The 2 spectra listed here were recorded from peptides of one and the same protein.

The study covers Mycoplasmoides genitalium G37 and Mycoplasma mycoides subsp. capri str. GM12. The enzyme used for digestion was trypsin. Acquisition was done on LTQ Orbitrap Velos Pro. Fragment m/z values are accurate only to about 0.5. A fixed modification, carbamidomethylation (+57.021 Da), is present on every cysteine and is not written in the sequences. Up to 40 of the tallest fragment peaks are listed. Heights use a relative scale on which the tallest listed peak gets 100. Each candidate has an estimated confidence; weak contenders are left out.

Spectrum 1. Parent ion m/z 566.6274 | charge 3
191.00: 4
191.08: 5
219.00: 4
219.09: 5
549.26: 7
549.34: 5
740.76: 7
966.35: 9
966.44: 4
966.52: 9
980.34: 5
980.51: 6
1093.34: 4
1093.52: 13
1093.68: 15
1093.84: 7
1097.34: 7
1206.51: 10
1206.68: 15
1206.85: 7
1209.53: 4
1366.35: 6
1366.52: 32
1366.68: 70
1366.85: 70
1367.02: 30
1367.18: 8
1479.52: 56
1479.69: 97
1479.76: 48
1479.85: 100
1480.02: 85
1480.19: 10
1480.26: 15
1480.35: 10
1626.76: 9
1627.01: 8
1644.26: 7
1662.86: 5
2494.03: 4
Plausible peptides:
1. AFICLINYVDGEKR, firm
Fragment matches:
m/z 980.51: y8
m/z 1093.68: y9
m/z 1206.68: y10
m/z 1366.68: y11
m/z 1479.85: y12
m/z 740.76: y12 2+
m/z 1626.76: y13
m/z 219.09: b2
m/z 1209.53: b10
m/z 191.08: a2

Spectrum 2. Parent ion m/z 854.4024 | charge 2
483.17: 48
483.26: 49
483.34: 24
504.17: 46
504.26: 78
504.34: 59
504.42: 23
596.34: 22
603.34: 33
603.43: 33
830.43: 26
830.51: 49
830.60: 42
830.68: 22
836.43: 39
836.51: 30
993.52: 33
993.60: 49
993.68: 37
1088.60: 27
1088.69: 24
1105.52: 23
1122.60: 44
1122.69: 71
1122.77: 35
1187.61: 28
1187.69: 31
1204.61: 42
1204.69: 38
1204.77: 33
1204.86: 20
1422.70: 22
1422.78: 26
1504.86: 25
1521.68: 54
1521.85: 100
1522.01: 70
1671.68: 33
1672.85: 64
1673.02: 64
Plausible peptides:
1. GEVGNEEYNLVNWGK, firm
Fragment matches:
m/z 504.26: y4
m/z 603.43: y5
m/z 830.51: y7
m/z 993.60: y8
m/z 1122.69: y9
m/z 1422.78: y12
m/z 1521.85: y13
m/z 1105.52: b10
m/z 1204.61: b11
m/z 1088.60: b10-NH3
m/z 1187.61: b11-NH3
m/z 1504.86: b13 or y13-NH3

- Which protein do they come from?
  Large ribosomal subunit protein uL2 (rplB, Q6MSM8, Mycoplasma mycoides).

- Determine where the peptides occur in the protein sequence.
  AFICLINYVDGEKR (91-104), GEVGNEEYNLVNWGK (197-211).

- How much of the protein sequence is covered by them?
  The sequence coverage is 29 of 282 residues, equal to 10%.